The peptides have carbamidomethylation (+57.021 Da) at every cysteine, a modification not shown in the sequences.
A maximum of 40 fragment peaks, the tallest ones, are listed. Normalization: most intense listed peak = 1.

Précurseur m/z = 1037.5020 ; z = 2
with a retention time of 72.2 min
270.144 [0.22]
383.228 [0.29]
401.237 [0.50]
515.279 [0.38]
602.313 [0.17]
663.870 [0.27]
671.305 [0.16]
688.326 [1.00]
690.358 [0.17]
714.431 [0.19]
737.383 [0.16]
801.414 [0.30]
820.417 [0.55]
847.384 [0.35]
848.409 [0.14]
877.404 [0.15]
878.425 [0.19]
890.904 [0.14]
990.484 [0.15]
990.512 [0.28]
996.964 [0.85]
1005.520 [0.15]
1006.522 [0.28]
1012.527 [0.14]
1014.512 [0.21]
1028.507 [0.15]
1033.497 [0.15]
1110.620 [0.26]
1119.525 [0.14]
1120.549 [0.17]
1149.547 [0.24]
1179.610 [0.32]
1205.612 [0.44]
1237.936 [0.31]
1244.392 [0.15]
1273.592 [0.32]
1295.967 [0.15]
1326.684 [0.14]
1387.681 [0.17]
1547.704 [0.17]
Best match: none found

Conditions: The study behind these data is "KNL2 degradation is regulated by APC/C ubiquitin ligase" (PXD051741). The sample originates from Arabidopsis thaliana. Sample conditions: extract: IgG bead affinity purification, in-gel tryptic digest. Digestion of the proteins employed trypsin. Instrument used: maXis.